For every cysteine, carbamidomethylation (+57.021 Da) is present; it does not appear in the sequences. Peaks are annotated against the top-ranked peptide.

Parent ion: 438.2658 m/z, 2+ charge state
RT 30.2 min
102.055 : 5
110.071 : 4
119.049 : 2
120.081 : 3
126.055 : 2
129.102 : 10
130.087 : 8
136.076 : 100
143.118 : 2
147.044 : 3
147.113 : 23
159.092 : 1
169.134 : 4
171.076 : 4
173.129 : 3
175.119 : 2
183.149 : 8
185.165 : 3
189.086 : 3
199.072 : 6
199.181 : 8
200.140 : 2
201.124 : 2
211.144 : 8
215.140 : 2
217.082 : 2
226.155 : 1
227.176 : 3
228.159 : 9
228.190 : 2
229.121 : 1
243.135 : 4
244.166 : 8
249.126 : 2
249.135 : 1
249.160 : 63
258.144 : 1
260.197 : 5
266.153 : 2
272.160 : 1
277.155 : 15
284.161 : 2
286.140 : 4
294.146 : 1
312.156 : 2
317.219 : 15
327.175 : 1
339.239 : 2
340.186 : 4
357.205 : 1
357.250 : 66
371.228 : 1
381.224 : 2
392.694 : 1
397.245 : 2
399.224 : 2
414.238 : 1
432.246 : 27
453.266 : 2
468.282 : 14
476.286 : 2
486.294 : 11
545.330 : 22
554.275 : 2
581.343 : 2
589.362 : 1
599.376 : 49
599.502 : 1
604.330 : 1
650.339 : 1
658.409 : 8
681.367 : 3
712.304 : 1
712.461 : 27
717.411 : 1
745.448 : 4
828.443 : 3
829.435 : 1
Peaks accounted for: 147.113 [y1]; 260.197 [y2]; 357.250 [y3]; 486.294 [y4]; 599.376 [y5]; 712.461 [y6]; 277.155 [b2]; 129.102 [y1-H2O]; 130.087 [y1-NH3]; 339.239 [y3-H2O]; 468.282 [y4-H2O]; 249.160 [a2]; 183.149 [int. PI-CO]; 199.181 [int. LI-CO]; 211.144 [int. PI]; 215.140 [int. IE-CO]; 227.176 [int. LI]; 243.135 [int. IE]; 340.186 [int. IEP]; 102.055 [immonium E]; 136.076 [immonium Y]
Shortlist:
1. YLIEPIK [secure]
Theoretical neutral mass: 874.5164 Da
Precursor mass error: +0.7 ppm
Backbone bonds with an ion: 6 of 6
Organism: Equus caballus
Looks chimeric with: ESILDGLK, 2+, precursor 437.75. Ions: 217.082 [b2]; 317.219 [y3]; 432.246 [y4]; 545.330 [y5]; 658.409 [y6]; 745.448 [y7]

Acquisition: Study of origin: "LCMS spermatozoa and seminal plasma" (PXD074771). The origin of the sample is Equus caballus. Ejaculates separated into seminal plasma and sperm pellet; proteins digested and analysed by Vanquish nanoLC with Orbitrap Exploris 240 in DDA mode; Sequest HT search against horse UniProt proteome, 1% FDR. Sample conditions: material: seminal plasma. Digestion was done with trypsin. Fragmentation: HCD.